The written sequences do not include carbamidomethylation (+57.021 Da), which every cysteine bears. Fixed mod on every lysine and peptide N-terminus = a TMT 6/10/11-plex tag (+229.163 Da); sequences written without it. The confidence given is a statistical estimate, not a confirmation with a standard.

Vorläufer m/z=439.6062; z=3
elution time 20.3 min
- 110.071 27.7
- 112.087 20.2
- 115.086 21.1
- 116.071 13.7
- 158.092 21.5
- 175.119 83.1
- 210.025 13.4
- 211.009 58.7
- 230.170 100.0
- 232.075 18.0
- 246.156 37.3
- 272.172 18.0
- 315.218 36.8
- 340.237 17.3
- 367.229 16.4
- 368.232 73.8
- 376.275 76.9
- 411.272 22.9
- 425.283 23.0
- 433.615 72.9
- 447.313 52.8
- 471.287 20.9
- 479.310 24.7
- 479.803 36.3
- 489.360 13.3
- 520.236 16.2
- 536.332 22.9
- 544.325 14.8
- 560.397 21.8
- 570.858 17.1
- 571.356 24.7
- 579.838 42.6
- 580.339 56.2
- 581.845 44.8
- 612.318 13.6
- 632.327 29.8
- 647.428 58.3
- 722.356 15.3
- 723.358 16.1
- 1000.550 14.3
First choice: KQIENAR (0.85)
PTMs: only the fixed ones
Intensity explained: 23%
Bond coverage: 3 of 6
Protein: C-1-tetrahydrofolate synthase, cytoplasmic (Mthfd1, Q922D8)
Position in protein: 740-746
Peak assignments: immonium R-NH3 112.087, y1-NH3 158.092, y1 175.119, whole tag 230.170, y2 246.156, b4++ 479.310, b5++ 536.332

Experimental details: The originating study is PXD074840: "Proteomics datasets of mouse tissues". In terms of species, the sample is from Mus musculus. The protease here was trypsin. The mass spectrometer used was Orbitrap Exploris 240, with HCD as the fragmentation method.